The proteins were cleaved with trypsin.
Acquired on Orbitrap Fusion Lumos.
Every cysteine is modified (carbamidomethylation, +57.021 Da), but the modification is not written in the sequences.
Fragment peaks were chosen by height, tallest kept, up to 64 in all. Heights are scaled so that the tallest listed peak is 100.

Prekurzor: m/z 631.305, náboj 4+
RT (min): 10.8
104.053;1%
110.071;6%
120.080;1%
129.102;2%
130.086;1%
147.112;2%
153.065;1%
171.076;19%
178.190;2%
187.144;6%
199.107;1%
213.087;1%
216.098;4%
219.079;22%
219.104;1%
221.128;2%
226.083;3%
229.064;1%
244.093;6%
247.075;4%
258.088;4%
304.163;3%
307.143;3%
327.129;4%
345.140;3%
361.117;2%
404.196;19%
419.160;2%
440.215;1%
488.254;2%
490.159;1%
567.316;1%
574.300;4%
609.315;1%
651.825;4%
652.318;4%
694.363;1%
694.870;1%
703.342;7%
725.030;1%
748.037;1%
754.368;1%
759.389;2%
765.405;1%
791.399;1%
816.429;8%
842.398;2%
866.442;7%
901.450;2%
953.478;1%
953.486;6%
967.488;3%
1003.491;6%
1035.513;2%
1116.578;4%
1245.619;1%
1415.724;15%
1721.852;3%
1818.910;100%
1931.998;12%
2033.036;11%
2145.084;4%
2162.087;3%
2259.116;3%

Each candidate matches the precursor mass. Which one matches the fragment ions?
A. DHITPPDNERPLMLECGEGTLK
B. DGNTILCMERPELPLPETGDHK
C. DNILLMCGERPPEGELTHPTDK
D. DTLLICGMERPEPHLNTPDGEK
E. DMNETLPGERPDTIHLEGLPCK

Answer: E
Matched b and y ions: 1 for A, 1 for B, 2 for C, 1 for D and 15 for E.

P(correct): 99%
Labelled peaks: M immonium = 104.05, H immonium = 110.07, y1-H2O = 129.10, y1-NH3 = 130.09, y1 = 147.11, internal PD = 213.09, internal NE-CO = 216.10, a2 = 219.08, internal NE-H2O = 226.08, b2-H2O = 229.06, internal NE = 244.09, b2 = 247.08, internal PC = 258.09, y2 = 307.14, internal NET-H2O = 327.13, internal NET = 345.14, b3 = 361.12, y3 = 404.20, b4 = 490.16, y5 = 574.30, y6 = 703.34, y7 = 816.43, y16-NH3^2 = 901.45, y8 = 953.49, y15 = 1721.85, y16 = 1818.91, y17 = 1932.00, y18 = 2033.04, y19 = 2162.09, y20-NH3 = 2259.12